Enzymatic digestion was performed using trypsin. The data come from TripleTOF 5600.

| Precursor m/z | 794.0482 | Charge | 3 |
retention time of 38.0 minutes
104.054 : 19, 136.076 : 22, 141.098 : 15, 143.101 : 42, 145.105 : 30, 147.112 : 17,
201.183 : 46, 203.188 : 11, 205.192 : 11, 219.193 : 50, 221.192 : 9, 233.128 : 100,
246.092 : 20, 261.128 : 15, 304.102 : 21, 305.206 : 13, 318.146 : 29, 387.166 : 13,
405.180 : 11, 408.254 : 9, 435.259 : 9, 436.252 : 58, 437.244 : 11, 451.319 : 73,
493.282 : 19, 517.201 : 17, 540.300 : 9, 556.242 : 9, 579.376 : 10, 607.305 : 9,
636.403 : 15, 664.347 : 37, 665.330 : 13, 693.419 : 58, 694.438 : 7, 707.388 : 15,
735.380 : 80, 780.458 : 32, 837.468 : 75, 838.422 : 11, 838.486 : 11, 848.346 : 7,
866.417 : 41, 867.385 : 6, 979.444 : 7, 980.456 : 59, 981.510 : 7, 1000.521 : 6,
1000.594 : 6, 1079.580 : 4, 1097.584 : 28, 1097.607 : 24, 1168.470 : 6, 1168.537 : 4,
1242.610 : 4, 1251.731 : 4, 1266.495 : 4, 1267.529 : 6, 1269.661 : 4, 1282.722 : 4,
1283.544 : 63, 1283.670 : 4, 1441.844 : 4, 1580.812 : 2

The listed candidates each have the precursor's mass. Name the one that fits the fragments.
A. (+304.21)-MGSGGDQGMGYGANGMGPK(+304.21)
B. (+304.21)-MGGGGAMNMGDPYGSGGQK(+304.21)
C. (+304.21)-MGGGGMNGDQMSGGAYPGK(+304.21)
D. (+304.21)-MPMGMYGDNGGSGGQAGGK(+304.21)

B, (+304.21)-MGGGGAMNMGDPYGSGGQK(+304.21). b and y ion matches: 3 for A, 17 for B, 4 for C and 6 for D.

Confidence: near certain
Fragment annotation: 735.380 (b6) | 837.468 (y6) | 451.319 (y1) | 1283.544 (b11) | 980.456 (b8) | 693.419 (y4) | 436.252 (b1) | 866.417 (b7) | 664.347 (b5) | 780.458 (y5) | 318.146 (int PYG) | 1097.584 (y8) | 136.076 (immonium Y) | 246.092 (int MN) | 493.282 (b2) | 104.054 (immonium M) | 636.403 (y3) | 838.422 (a7) | 405.180 (int PYGS) | 579.376 (y2) | 408.254 (a1) | 540.300 (y8-H2O^2) | 1000.521 (y7) | 1079.580 (y8-H2O) | 1168.537 (b10) | 1269.661 (y10)